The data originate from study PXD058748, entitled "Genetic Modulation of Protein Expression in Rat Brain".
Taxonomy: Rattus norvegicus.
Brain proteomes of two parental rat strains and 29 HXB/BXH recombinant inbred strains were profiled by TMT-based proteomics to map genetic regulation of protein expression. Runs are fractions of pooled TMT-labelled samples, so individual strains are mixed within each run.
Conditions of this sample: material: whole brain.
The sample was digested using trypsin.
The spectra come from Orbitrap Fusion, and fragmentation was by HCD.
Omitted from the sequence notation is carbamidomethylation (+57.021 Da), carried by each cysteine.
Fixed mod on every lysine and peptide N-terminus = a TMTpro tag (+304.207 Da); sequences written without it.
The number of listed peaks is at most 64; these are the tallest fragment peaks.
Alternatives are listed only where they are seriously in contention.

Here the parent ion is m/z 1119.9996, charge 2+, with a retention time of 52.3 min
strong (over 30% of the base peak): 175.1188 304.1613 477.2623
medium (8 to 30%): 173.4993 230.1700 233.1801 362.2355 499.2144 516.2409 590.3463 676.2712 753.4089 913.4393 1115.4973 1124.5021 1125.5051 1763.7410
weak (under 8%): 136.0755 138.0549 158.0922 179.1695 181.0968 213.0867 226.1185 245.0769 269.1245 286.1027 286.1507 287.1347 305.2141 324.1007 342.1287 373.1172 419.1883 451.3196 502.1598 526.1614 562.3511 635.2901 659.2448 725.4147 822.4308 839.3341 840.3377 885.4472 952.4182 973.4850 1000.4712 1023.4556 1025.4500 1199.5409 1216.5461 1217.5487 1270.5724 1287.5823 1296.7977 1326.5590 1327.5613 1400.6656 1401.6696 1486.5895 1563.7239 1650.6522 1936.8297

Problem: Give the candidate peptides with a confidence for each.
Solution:
1. GDIYCSDTALYCPDER	0.99

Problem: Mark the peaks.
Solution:
mz,ion
136.0755,immonium Y
158.0922,y1-NH3
175.1188,y1
213.0867,internal PD
245.0769,internal DE
286.1507,y2-H2O
287.1347,y2-NH3
304.1613,y2
305.2141,cleaved tag
324.1007,internal YC
342.1287,internal PDE
362.2355,b1
373.1172,internal CPD
419.1883,y3
477.2623,b2
499.2144,y4-NH3
502.1598,internal CPDE
516.2409,y4
526.1614,internal YCSD
562.3511,a3
590.3463,b3
659.2448,y5-NH3
676.2712,y5
725.4147,a4
753.4089,b4
839.3341,y6
885.4472,a5
913.4393,b5
952.4182,y7
1000.4712,b6
1023.4556,y8
1115.4973,b7
1124.5021,y9
1216.5461,b8
1217.5487,b8 M+1
1287.5823,b9
1326.5590,y11
1327.5613,y11 M+1
1400.6656,b10
1401.6696,b10 M+1
1486.5895,y12
1563.7239,b11

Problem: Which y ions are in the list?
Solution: y1, y2, y3, y4, y5, y6, y7, y8, y9, y11 and y12.